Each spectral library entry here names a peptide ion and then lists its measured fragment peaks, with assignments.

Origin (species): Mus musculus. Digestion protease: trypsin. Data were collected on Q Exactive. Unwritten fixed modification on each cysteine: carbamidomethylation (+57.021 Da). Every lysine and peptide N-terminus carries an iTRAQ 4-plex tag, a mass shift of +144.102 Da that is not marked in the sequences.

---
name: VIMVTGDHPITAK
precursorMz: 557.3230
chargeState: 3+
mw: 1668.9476
Mz: [104.053, 110.072, 120.081, 145.109, 145.114, 175.119, 183.149, 185.165, 203.122, 211.144, 213.160, 216.182, 225.098, 226.748, 244.177, 245.132, 248.990, 291.214, 310.114, 312.192, 337.222, 345.188, 357.262, 362.252, 383.167, 396.746, 411.163, 430.278, 445.289, 458.274, 460.308, 463.300, 485.776, 488.303, 510.229, 529.339, 576.386, 587.371, 591.834, 673.437, 860.463]
height: [3, 100, 3, 22, 9, 2, 26, 3, 4, 8, 6, 4, 3, 3, 13, 6, 2, 29, 4, 2, 3, 21, 25, 26, 3, 2, 3, 18, 3, 34, 3, 51, 3, 32, 2, 3, 14, 13, 3, 35, 9]
ann: ["M immonium", "H immonium", null, "cleaved tag", null, null, "int(PI-CO)", null, null, "int(PI)", null, "a1", null, null, "b1", "int(IM)", null, "y1", "int(GDH)", "int(PIT)", "y5^2", null, "b2", "y2", null, "y6-H2O^2", "int(TGDH)", null, "y3-H2O", null, "a3", "y3", null, "b3", null, null, "y4", "b4", "y10^2", "y5", "b7"]
Probability: 99%

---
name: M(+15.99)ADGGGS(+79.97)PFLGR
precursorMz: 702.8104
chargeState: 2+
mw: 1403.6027
Mz: [110.072, 112.087, 135.779, 145.109, 145.114, 157.109, 158.093, 175.119, 200.151, 215.114, 217.134, 228.145, 232.141, 245.129, 258.193, 292.146, 299.185, 316.210, 328.198, 345.226, 355.208, 362.181, 393.174, 414.211, 435.714, 453.173, 471.234, 478.211, 528.253, 572.317, 589.345, 612.813, 613.317, 621.821, 622.281, 622.526, 630.828, 644.346, 653.823, 654.295, 662.824, 680.408, 684.352, 715.384, 718.296, 829.432, 847.440, 875.490, 944.459, 1015.498, 1098.533, 1116.540, 1147.570]
height: [12, 17, 4, 38, 15, 5, 13, 59, 15, 5, 7, 6, 35, 13, 4, 20, 5, 6, 8, 19, 4, 7, 17, 72, 6, 5, 4, 15, 8, 5, 100, 5, 5, 57, 9, 5, 28, 5, 5, 28, 7, 7, 4, 5, 21, 97, 25, 5, 16, 34, 66, 16, 6]
ann: [null, "R-NH3 immonium", null, "cleaved tag", null, "y1-H2O", "y1-NH3", "y1", null, "y2-NH3", "int(PF-CO)", null, "y2", "int(PF)", null, "b1", "b2-CH4SO", null, "y3-NH3", "y3", null, null, null, "b3-CH4SO", null, null, "b4-CH4SO", "b3", "b5-CH4SO", "y5-NH3", "y5", null, null, null, null, null, null, null, "precursor-H3PO4^2", null, null, null, null, "y7-H3PO4", "b7-H3PO4", "y9-H3PO4", null, null, "y10-H3PO4", "y11-H3PO4", null, null, null]
Probability: 99%

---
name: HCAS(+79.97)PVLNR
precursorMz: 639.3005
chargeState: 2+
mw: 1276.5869
Mz: [101.108, 102.105, 104.112, 110.071, 112.087, 145.109, 145.114, 158.093, 175.119, 179.065, 182.072, 239.163, 254.173, 266.150, 272.135, 272.172, 282.169, 289.162, 298.097, 375.696, 385.220, 402.246, 442.199, 530.256, 582.257, 590.313, 598.368, 599.316, 667.390, 738.424, 898.457, 916.461, 1018.493, 1035.515, 1053.527]
height: [5, 5, 5, 10, 15, 30, 10, 6, 47, 41, 17, 5, 8, 18, 9, 5, 22, 10, 7, 6, 7, 17, 17, 7, 43, 23, 70, 25, 6, 27, 61, 23, 17, 100, 48]
ann: [null, null, null, "H immonium", "R-NH3 immonium", "cleaved tag", null, "y1-NH3", "y1", null, null, null, "a1", null, "y2-NH3", null, "b1", "y2", null, null, "y3-NH3", "y3", "b2", null, "b4-H3PO4", "precursor-H3PO4^2", "y5", null, "y6-H3PO4", "y7-H3PO4", "y8-H3PO4", null, null, null, null]
Probability: 99%

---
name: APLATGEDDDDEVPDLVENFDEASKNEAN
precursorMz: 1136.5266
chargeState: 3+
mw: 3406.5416
Mz: [101.071, 101.088, 102.055, 110.072, 112.087, 120.081, 126.055, 127.087, 130.066, 133.061, 136.076, 139.087, 141.066, 141.102, 145.109, 145.114, 155.082, 159.092, 167.082, 169.097, 169.134, 171.077, 173.129, 175.119, 181.097, 183.150, 185.056, 185.092, 185.165, 187.071, 197.129, 199.108, 201.124, 204.098, 211.144, 213.087, 216.146, 226.083, 226.119, 227.067, 227.103, 228.181, 229.118, 231.061, 234.124, 239.162, 244.093, 245.077, 246.157, 256.129, 262.119, 280.166, 282.182, 291.215, 298.103, 298.176, 312.157, 315.129, 324.119, 326.171, 341.145, 346.089, 362.255, 379.234, 397.245, 398.289, 416.260, 425.240, 426.284, 497.321, 529.349, 535.336, 554.282, 569.296, 580.358, 598.369, 603.321, 674.358, 702.354, 719.382, 731.408, 745.392, 784.433, 789.386, 802.447, 806.415, 877.451, 899.456, 918.432, 989.467, 1006.492, 1014.483, 1121.519, 1129.514, 1158.436, 1244.535, 1345.572, 1355.569, 1373.583, 1472.656]
height: [12, 3, 24, 31, 3, 20, 7, 3, 3, 16, 7, 3, 3, 4, 21, 8, 7, 4, 11, 12, 4, 3, 4, 18, 3, 16, 7, 24, 8, 8, 4, 8, 10, 4, 7, 100, 10, 10, 4, 4, 4, 4, 8, 8, 3, 3, 14, 10, 4, 4, 3, 7, 7, 22, 4, 13, 3, 4, 3, 65, 3, 3, 3, 3, 16, 11, 12, 10, 32, 38, 3, 7, 3, 3, 10, 10, 6, 9, 4, 12, 8, 3, 7, 14, 4, 16, 9, 8, 3, 9, 7, 3, 8, 6, 3, 16, 3, 3, 22, 13]
ann: [null, null, "E immonium", null, null, "F immonium", null, null, null, "y1", null, null, null, null, "cleaved tag", null, null, null, null, null, null, null, null, null, null, null, null, null, null, "y2-NH3", null, null, null, "y2", null, null, "b1", null, null, null, null, null, null, null, null, null, null, null, null, null, null, null, "int(PLA)", null, null, null, "int(VPD)", "y3-H2O", null, "int(EVP)", null, "int(DDD)", null, null, null, "a3", null, "int(VPDL)", "b3", "b4", null, null, "int(PDLVE)", "int(PLATGE)", "b5-H2O", "b5", "int(SKNE)", null, "y5-NH3", "y5", null, null, "b7", "y6-NH3", null, "y6", "y7", "b8", null, "y8-NH3", "y8", "b9", "y9", "b10", null, "b11", null, "b12-H2O", "b12", "b13"]
Probability: 99%